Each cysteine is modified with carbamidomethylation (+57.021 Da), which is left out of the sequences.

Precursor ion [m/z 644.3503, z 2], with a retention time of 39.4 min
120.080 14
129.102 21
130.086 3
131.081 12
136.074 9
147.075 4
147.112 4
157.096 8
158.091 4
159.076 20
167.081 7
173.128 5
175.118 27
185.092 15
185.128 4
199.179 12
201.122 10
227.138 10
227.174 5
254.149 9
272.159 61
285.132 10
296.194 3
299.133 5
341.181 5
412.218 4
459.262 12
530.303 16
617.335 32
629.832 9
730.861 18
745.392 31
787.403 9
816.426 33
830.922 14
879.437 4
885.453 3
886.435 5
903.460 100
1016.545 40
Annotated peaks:
ion	m/z
a2	131.081
y1-NH3	158.091
b2	159.076
internal-LS-CO	173.128
y1	175.118
internal-AI	185.128
internal-IL-CO	199.179
internal-LS	201.122
internal-IL	227.174
b3-H2O	254.149
b3	272.159
y4	459.262
y5	530.303
y6	617.335
y7	745.392
y8	816.426
y9-H2O	885.453
y9-NH3	886.435
y9	903.460
y10	1016.545
Putative peptide: SAILSAQSAANVR
Reliability: 99%
Modifications: none
Molecular formula: C53H94N18O19
Monoisotopic mass: 1286.6943 Da
Precursor error: -6.4 ppm
Matched intensity: 71%
Backbone bonds with an ion: 9 of 12
Neutral mass: 1286.686 Da

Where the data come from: The biological source of the sample is Mus musculus. Sample conditions: material: male germ cells; fraction: fraction 4. Protein digestion was performed with trypsin. Which instrument and fragmentation? Q Exactive HF and HCD.